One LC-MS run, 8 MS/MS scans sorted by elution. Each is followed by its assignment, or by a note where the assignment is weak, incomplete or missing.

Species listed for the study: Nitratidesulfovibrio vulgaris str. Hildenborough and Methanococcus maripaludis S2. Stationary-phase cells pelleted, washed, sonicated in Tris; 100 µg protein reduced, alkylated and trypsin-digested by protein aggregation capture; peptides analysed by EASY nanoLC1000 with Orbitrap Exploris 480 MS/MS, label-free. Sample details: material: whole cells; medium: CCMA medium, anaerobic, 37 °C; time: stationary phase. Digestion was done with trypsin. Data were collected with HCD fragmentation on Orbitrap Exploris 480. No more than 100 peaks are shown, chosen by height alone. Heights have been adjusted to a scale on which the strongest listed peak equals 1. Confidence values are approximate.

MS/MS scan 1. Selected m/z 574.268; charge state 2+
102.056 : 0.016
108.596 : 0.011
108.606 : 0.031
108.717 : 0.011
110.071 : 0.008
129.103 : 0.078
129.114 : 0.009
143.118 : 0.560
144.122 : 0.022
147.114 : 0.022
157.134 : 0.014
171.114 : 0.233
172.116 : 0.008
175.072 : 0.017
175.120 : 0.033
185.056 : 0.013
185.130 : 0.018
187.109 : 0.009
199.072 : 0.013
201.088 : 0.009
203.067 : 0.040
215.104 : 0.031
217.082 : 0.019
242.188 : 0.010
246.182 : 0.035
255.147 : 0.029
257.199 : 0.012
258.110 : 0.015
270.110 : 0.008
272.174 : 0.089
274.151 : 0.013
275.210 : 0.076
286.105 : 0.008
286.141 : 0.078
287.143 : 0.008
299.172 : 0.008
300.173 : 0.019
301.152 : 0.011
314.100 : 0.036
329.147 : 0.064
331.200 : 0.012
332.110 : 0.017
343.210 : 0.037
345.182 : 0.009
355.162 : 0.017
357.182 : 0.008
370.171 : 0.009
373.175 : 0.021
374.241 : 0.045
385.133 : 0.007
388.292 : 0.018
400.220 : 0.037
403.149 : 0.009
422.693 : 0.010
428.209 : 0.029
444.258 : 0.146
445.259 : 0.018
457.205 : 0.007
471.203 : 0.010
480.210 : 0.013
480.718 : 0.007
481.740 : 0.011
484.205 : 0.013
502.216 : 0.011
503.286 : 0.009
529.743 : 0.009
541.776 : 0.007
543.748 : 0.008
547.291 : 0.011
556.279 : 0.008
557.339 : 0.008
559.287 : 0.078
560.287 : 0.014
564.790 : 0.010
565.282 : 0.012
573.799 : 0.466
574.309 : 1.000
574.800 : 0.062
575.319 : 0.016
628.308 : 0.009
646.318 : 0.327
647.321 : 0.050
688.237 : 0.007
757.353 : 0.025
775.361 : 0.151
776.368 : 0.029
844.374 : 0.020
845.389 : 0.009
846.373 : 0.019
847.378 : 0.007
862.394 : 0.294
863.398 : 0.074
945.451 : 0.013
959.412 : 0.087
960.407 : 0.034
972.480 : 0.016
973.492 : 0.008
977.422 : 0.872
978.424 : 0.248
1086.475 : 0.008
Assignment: AVDSESDTAPR, 0.99
Formula: C45H74N14O21 | Calculated mass: 1146.5153 Da | Matched intensity: 61% | Neutral mass: 1146.521 Da
What each peak is: 102.056 E immonium, 129.114 R immonium, 143.118 a2+, 144.122 a2+ M+1, 171.114 b2+, 172.116 b2+ M+1, 175.072 DS-CO internal, 175.120 y1+, 185.056 DS-H2O internal, 187.109 VD-CO internal, 199.072 SE-H2O internal, 203.067 DS internal, 215.104 VD internal, 217.082 SE internal, 255.147 y2-NH3+, 272.174 y2+, 286.141 b3+, 287.143 b3+ M+1, 314.100 DSE-H2O internal, 332.110 DSE internal, 343.210 y3+, 355.162 b4-H2O+, 373.175 b4+, 422.693 y8-H2O++, 444.258 y4+, 445.259 y4+ M+1, 480.210 y9-H2O++, 484.205 b5-H2O+, 502.216 b5+, 529.743 y10-H2O++, 559.287 y5+, 560.287 y5+ M+1, 628.308 y6-H2O+, 646.318 y6+, 647.321 y6+ M+1, 757.353 y7-H2O+, 775.361 y7+, 776.368 y7+ M+1, 862.394 y8+, 863.398 y8+ M+1, 959.412 y9-H2O+, 960.407 y9-H2O+ M+1, 977.422 y9+, 978.424 y9+ M+1

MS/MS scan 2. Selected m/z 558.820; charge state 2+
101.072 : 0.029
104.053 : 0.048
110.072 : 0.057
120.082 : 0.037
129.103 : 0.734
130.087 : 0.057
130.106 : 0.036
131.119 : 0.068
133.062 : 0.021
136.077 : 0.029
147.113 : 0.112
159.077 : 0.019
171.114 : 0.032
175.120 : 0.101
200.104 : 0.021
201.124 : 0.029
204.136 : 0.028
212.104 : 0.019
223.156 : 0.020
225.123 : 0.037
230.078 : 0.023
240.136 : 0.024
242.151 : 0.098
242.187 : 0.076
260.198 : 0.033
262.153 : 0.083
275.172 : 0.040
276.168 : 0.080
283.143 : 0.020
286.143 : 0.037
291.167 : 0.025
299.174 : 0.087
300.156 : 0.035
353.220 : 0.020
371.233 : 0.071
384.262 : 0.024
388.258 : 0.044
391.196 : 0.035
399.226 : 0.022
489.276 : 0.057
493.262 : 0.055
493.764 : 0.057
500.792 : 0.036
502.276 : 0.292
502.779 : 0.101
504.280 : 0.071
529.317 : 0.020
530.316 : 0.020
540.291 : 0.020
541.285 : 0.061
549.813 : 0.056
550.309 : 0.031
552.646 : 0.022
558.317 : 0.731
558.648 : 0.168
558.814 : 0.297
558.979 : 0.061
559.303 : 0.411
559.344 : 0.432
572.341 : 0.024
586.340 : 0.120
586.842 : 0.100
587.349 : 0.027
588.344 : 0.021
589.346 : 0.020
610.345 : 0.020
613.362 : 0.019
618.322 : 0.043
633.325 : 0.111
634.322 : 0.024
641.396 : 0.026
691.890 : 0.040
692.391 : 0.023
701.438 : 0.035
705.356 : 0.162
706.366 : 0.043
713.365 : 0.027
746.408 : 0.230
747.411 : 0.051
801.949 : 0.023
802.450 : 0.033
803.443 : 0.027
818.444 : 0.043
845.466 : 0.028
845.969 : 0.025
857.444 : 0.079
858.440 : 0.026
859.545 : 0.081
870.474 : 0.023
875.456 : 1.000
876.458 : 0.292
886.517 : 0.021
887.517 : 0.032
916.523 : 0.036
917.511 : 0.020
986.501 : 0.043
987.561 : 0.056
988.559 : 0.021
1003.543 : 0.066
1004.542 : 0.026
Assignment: IKELELESR, 0.99
Formula: C48H85N13O17 | Calculated mass: 1115.6186 Da | Matched intensity: 33% | Neutral mass: 1115.625 Da
What each peak is: 175.120 y1+, 242.187 b2+, 262.153 y2+, 353.220 b3-H2O+, 371.233 b3+, 391.196 y3+, 493.764 y8-NH3++, 502.276 y8++, 502.779 y8++ M+1, 504.280 y4+, 549.813 precursor-H2O++, 613.362 b5+, 633.325 y5+, 746.408 y6+, 747.411 y6+ M+1, 857.444 y7-H2O+, 858.440 y7-H2O+ M+1, 875.456 y7+, 876.458 y7+ M+1, 1003.543 y8+, 1004.542 y8+ M+1

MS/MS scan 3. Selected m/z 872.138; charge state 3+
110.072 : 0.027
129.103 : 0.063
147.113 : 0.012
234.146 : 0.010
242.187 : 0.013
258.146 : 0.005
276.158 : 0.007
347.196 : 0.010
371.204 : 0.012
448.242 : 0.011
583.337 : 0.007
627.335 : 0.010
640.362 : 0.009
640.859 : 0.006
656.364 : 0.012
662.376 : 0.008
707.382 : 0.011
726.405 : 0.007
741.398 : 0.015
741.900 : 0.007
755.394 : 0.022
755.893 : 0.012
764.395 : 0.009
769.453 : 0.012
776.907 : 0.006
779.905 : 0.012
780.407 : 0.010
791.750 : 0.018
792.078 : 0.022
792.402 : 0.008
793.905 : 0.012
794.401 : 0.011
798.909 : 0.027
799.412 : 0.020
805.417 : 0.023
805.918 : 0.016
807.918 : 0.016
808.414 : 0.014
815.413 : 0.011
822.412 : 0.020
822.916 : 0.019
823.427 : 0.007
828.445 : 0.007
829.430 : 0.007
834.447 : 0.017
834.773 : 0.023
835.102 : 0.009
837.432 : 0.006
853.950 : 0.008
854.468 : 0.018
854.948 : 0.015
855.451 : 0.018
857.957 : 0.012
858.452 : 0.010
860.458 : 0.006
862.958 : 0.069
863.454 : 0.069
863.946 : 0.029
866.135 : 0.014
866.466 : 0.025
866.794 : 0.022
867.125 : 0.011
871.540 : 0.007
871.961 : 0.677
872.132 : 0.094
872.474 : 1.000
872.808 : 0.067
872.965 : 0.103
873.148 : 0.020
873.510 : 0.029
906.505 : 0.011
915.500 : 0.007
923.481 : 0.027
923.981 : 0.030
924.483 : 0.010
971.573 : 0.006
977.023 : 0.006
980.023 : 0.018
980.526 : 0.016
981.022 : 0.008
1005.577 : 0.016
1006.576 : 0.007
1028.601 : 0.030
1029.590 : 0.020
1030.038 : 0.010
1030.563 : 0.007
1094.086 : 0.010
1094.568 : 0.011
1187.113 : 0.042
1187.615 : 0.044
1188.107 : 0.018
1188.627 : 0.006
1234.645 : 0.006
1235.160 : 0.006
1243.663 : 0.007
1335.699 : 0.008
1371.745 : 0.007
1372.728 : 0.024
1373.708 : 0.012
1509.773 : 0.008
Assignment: LKGEEVIHVGGTDNHGVPITLTAEK, 0.99
Formula: C114H188N32O38 | Calculated mass: 2613.3762 Da | Matched intensity: 29% | Neutral mass: 2613.392 Da
What each peak is: 110.072 H immonium, 129.103 y1-H2O+, 147.113 y1+, 242.187 b2+, 258.146 y2-H2O+, 276.158 y2+, 347.196 y3+, 448.242 y4+, 583.337 y11++, 640.362 y12++, 640.859 y12++ M+1, 656.364 b6+, 662.376 y6+, 769.453 b7+, 776.907 y15++, 793.905 b15++, 794.401 b15++ M+1, 805.417 y16++, 805.918 y16++ M+1, 822.412 b16++, 822.916 b16++ M+1, 834.447 y24+++, 854.948 y17++, 855.451 y17++ M+1, 862.958 b17-H2O++, 863.454 b17-H2O++ M+1, 866.135 precursor-H2O+++, 866.466 precursor-NH3+++, 866.794 precursor-NH3+++ M+1, 867.125 precursor-NH3+++ M+2, 872.132 precursor+++, 906.505 b8+, 923.481 y18++, 923.981 y18++ M+1, 924.483 y18++ M+2, 971.573 y9+, 977.023 b19++, 980.023 y19++, 980.526 y19++ M+1, 981.022 y19++ M+2, 1005.577 b9+, 1006.576 b9+ M+1, 1028.601 y10+, 1094.086 y21++, 1187.113 y23++, 1187.615 y23++ M+1, 1188.107 y23++ M+2, 1234.645 b24++, 1335.699 b13+

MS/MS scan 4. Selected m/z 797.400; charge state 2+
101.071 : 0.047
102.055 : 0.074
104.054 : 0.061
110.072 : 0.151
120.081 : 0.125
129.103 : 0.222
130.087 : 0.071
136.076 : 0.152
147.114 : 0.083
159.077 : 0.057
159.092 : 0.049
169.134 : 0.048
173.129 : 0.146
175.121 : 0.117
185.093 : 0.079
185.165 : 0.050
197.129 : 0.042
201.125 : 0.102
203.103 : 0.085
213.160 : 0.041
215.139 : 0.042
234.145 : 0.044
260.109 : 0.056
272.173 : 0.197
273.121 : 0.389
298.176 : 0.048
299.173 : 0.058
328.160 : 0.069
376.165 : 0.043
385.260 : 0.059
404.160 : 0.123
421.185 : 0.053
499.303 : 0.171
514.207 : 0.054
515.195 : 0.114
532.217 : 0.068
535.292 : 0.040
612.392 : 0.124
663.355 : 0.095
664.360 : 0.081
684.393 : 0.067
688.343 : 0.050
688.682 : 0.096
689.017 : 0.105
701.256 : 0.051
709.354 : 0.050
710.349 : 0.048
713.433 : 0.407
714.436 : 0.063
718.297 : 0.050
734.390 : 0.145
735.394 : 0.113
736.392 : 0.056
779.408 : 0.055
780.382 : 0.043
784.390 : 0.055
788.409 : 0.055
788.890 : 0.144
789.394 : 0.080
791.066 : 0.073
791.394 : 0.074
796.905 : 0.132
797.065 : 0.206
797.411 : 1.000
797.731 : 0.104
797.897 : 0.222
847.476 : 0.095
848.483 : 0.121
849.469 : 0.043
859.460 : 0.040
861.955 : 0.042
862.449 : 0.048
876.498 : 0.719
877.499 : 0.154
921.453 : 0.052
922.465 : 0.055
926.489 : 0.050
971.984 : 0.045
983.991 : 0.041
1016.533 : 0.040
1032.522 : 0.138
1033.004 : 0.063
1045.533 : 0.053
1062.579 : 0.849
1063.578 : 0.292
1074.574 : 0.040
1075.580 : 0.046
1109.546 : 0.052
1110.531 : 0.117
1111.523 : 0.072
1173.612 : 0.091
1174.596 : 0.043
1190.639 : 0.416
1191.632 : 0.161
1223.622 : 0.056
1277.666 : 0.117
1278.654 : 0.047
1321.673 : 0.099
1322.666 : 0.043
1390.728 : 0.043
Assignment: TGNMQWYTINLPR, 0.50; else TGNMQWYTLNLPR, 0.50
Neutral mass: 1592.785 Da
What each peak is under the best match: 101.071 Q immonium, 104.054 M immonium, 136.076 Y immonium, 159.077 b2+, 159.092 W immonium, 175.121 y1+, 197.129 TI-H2O internal, 215.139 TI internal, 260.109 MQ internal, 272.173 y2+, 273.121 b3+, 376.165 a4+, 385.260 y3+, 404.160 b4+, 499.303 y4+, 514.207 b5-H2O+, 515.195 b5-NH3+, 532.217 b5+, 612.392 y5+, 709.354 y11-H2O++, 713.433 y6+, 714.436 y6+ M+1, 718.297 b6+, 788.409 precursor-H2O++, 788.890 precursor-NH3++, 789.394 precursor-NH3++ M+1, 859.460 y7-NH3+, 876.498 y7+, 877.499 y7+ M+1, 1045.533 y8-NH3+, 1062.579 y8+, 1063.578 y8+ M+1, 1173.612 y9-NH3+, 1190.639 y9+, 1191.632 y9+ M+1, 1321.673 y10+, 1322.666 y10+ M+1

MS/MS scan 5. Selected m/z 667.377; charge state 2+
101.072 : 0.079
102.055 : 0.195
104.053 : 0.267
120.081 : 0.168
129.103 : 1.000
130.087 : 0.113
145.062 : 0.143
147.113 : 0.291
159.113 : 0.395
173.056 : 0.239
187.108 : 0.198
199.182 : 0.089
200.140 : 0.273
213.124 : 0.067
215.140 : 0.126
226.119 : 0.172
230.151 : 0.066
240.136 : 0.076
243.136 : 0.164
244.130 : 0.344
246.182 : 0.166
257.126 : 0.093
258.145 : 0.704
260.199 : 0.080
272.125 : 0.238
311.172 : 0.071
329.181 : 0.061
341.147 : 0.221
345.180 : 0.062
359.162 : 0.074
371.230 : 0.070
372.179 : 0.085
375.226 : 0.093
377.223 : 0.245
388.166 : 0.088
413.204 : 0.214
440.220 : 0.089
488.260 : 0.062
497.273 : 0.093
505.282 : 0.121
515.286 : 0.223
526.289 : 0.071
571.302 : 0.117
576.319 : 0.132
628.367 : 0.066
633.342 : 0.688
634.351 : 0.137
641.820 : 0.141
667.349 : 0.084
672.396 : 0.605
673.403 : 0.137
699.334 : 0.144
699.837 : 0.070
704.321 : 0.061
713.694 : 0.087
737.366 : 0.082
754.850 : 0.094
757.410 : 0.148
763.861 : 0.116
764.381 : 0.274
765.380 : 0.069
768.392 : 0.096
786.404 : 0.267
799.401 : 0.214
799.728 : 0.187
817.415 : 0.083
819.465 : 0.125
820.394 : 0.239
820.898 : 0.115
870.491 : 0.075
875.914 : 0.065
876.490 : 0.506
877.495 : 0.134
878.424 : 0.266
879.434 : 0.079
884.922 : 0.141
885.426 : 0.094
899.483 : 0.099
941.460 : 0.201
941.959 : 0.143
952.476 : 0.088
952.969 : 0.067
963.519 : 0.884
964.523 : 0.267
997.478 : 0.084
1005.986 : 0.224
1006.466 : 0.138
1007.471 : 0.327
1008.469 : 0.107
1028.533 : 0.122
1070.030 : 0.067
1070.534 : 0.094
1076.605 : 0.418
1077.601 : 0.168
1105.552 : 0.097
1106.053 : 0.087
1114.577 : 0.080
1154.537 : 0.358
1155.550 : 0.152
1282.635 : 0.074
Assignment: SGILSGFPTVDIK, 0.99
Formula: C61H100N14O19 | Calculated mass: 1332.7289 Da | Matched intensity: 37% | Neutral mass: 1332.739 Da
What each peak is: 120.081 F immonium, 129.103 y1-H2O+, 130.087 y1-NH3+, 145.062 b2+, 147.113 y1+, 230.151 a3+, 240.136 b3-H2O+, 258.145 b3+, 260.199 y2+, 371.230 b4+, 375.226 y3+, 413.204 PTVD internal, 497.273 b6-H2O+, 515.286 b6+, 526.289 PTVDI internal, 672.396 y6+, 673.403 y6+ M+1, 819.465 y7+, 876.490 y8+, 877.495 y8+ M+1, 963.519 y9+, 964.523 y9+ M+1, 1076.605 y10+, 1077.601 y10+ M+1
Probably co-isolated: DGVSVAKEIELEDKFENMGAQMVK, 4+, precursor 667.59. Ions: 173.056 b2+, 246.182 y2+, 272.125 b3+, 377.223 y3+, 505.282 y4+, 576.319 y5+, 633.342 y6+, 764.381 y7+, 786.404 b8+, 878.424 y8+, 899.483 b9+, 1007.471 y9+, 1028.533 b10+, 1154.537 y10+, 1282.635 y11+

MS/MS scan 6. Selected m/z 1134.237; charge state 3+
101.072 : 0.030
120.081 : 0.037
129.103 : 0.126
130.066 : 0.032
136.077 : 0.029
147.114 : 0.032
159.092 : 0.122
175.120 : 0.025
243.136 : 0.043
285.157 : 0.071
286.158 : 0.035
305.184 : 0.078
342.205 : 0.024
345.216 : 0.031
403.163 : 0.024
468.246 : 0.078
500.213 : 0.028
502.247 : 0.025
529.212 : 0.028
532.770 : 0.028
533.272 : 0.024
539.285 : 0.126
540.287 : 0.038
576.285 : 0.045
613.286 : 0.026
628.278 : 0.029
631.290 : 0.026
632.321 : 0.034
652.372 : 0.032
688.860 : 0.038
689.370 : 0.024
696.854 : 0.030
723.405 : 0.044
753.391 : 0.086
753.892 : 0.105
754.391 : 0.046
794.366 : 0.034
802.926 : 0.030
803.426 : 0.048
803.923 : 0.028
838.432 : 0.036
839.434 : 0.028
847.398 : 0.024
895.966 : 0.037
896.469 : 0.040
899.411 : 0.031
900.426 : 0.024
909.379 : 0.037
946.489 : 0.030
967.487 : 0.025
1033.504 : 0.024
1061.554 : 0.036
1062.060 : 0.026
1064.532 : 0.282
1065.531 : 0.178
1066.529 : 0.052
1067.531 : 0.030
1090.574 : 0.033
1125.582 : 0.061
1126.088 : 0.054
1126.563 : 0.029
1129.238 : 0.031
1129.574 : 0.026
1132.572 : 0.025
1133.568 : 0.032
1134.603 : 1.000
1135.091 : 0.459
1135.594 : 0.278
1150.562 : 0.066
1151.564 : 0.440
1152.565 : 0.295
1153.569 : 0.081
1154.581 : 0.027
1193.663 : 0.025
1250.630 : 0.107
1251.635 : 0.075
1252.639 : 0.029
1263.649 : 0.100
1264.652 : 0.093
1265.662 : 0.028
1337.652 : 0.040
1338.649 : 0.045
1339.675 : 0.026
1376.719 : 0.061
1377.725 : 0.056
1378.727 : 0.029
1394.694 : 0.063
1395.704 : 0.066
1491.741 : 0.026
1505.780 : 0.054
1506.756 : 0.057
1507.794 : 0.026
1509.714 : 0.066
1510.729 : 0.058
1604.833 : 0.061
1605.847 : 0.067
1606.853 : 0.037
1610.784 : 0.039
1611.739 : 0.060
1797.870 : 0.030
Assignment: VGQMTNYDKLILEVWTDGSVSPEDAIAYSAK, 0.99
Formula: C151H234N36O51S | Calculated mass: 3399.6544 Da | Matched intensity: 62% | Neutral mass: 3399.689 Da
What each peak is: 101.072 Q immonium, 129.103 a2+, 136.077 Y immonium, 147.114 y1+, 159.092 W immonium, 243.136 LE internal, 285.157 b3+, 286.158 VW internal, 305.184 y3+, 342.205 LEV internal, 403.163 WTD internal, 468.246 y4+, 500.213 b5-NH3+, 532.770 y10++, 533.272 y10++ M+1, 539.285 y5+, 540.287 y5+ M+1, 576.285 y11++, 613.286 b6-H2O+, 631.290 b6+, 632.321 b11++, 652.372 y6+, 688.860 b12++, 723.405 y7+, 753.391 b13++, 753.892 b13++ M+1, 754.391 b13++ M+2, 802.926 b14++, 803.426 b14++ M+1, 803.923 b14++ M+2, 838.432 y8+, 839.434 y8+ M+1, 895.966 b15++, 896.469 b15++ M+1, 909.379 b8+, 946.489 b16++, 967.487 y9+, 1064.532 y10+, 1065.531 y10+ M+1, 1066.529 y10+ M+2, 1067.531 y10+ M+3, 1150.562 b10+, 1151.564 y11+, 1152.565 y11+ M+1, 1153.569 y11+ M+2, 1154.581 y11+ M+3, 1250.630 y12+, 1251.635 y12+ M+1, 1252.639 y12+ M+2, 1263.649 b11+, 1264.652 b11+ M+1, 1265.662 b11+ M+2, 1337.652 y13+, 1338.649 y13+ M+1, 1376.719 b12+, 1377.725 b12+ M+1, 1378.727 b12+ M+2, 1394.694 y14+, 1395.704 y14+ M+1, 1505.780 b13+, 1509.714 y15+, 1510.729 y15+ M+1, 1604.833 b14+, 1605.847 b14+ M+1, 1606.853 b14+ M+2, 1610.784 y16+

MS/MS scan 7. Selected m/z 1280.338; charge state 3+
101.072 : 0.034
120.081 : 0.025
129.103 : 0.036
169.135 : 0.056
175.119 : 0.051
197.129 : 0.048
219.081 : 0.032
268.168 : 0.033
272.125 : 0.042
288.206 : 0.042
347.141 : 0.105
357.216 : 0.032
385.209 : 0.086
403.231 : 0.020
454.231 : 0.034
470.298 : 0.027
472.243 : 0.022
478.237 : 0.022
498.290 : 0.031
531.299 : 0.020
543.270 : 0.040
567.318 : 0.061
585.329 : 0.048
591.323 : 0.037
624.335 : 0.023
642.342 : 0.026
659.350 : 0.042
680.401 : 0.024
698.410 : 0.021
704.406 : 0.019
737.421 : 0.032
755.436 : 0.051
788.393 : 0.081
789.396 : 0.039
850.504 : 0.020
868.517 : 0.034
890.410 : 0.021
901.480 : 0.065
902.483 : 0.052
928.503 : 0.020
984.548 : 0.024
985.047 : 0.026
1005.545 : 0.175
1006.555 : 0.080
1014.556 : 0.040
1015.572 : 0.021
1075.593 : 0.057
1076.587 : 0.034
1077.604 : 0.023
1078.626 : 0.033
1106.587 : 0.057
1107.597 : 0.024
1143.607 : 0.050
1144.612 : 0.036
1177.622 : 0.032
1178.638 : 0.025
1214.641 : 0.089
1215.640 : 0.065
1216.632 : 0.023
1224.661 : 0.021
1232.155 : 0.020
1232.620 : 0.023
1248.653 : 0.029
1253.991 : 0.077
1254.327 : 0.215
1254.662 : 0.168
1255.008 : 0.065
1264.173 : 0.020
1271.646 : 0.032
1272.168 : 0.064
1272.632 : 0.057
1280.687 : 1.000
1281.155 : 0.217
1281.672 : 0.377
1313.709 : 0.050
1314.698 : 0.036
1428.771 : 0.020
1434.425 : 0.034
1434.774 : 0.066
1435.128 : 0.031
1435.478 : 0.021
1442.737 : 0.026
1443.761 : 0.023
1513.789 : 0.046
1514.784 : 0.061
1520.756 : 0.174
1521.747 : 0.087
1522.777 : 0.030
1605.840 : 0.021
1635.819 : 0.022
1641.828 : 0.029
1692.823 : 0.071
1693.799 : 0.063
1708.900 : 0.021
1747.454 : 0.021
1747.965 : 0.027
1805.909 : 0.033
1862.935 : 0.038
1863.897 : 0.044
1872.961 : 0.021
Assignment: M(ox)AQPVSM(ox)IINKPLITANIGDSVAEVAEILEQQDIR, 0.99
Formula: C165H280N44O56S2 | Calculated mass: 3837.9856 Da | Matched intensity: 19% | Neutral mass: 3837.992 Da
What each peak is: 101.072 Q immonium, 175.119 y1+, 219.081 b2+, 288.206 y2+, 347.141 b3+, 403.231 y3+, 531.299 y4+, 543.270 b5+, 659.350 y5+, 788.393 y6+, 789.396 y6+ M+1, 890.410 b8+, 901.480 y7+, 902.483 y7+ M+1, 984.548 b18++, 985.047 b18++ M+1, 1014.556 y8+, 1143.607 y9+, 1144.612 y9+ M+1, 1214.641 y10+, 1215.640 y10+ M+1, 1313.709 y11+, 1442.737 y12+, 1513.789 y13+, 1514.784 y13+ M+1
Probably co-isolated: GVDIISLGIGDPDMATPGFIIEAMK, 2+, precursor 1280.67. Ions: 272.125 b3+, 385.209 b4+, 478.237 y4+, 585.329 b6+, 591.323 y5+, 698.410 b7+, 704.406 y6+, 755.436 b8+, 868.517 b9+, 1005.545 y9+, 1520.756 y14+

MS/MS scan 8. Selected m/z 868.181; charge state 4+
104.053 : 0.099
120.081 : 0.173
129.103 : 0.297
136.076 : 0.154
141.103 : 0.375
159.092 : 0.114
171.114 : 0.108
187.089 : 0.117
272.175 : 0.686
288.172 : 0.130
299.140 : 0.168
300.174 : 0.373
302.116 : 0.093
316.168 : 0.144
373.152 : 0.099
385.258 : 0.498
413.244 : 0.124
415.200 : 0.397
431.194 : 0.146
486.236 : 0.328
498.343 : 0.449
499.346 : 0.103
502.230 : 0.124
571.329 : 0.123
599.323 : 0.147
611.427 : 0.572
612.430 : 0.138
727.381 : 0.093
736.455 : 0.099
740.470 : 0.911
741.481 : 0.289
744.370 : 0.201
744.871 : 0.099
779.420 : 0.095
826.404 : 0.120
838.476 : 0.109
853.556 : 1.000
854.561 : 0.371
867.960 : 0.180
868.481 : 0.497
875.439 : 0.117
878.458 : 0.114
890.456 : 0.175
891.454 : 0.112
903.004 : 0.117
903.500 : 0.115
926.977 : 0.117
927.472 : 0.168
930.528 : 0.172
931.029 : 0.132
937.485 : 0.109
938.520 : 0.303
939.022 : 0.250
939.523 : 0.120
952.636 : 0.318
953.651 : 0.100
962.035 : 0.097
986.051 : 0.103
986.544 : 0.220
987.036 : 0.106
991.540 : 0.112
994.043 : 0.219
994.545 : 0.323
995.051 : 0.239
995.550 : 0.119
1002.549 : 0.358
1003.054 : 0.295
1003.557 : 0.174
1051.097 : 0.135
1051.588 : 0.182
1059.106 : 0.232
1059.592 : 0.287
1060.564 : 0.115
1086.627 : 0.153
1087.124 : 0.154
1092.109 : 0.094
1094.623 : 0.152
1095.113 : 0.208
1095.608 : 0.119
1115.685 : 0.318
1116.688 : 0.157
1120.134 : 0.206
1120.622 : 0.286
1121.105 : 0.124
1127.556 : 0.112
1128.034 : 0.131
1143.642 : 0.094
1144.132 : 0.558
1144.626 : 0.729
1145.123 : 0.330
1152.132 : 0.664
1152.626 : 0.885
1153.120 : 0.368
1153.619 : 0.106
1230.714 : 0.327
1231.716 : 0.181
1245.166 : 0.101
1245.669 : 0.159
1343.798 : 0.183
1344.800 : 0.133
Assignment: KGVAGGNFFIMAENNMAALMAAEAAVDAISEVEK, 0.60
Neutral mass: 3468.695 Da
What each peak is: 104.053 M immonium, 120.081 F immonium, 129.103 y1-H2O+, 385.258 a5+, 413.244 b5+, 878.458 b9+, 890.456 y8+, 891.454 y8+ M+1, 991.540 b10+